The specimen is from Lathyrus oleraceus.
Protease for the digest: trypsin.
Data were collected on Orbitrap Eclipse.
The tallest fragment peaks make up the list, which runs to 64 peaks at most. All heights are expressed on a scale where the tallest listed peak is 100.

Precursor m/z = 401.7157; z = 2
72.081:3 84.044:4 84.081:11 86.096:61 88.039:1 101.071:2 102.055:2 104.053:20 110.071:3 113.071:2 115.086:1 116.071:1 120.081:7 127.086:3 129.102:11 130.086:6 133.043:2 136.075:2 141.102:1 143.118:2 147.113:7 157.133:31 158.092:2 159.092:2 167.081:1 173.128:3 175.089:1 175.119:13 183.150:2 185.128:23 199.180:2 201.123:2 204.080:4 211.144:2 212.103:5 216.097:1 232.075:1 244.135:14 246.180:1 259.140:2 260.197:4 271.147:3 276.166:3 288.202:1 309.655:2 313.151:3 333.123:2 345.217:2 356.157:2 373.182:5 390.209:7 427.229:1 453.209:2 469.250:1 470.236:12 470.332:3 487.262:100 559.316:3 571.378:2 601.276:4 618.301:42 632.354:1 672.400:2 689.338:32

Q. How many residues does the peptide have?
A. 7 residues long.

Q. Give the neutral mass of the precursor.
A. Using (m/z − 1.00728) × 2, the mass is 801.417 Da.

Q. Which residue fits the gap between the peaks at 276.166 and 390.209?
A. A residue mass of 114.043, that of asparagine (N), matches the observed gap of 114.043.

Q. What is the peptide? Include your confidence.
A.
1. LAMPNTR (99%)

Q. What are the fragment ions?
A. imm(L/I) = 86.10 | imm(M) = 104.05 | a2 = 157.13 | y1-NH3 = 158.09 | y1 = 175.12 | b2 = 185.13 | internal-PN = 212.10 | internal-NT = 216.10 | y4 2+ = 244.14 | y2-NH3 = 259.14 | y2 = 276.17 | y5 2+ = 309.66 | internal-PNT = 313.15 | y3-NH3 = 373.18 | y3 = 390.21 | y4-H2O = 469.25 | y4-NH3 = 470.24 | y4 = 487.26 | y5-NH3 = 601.28 | y5 = 618.30 | y6 = 689.34

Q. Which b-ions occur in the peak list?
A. b2.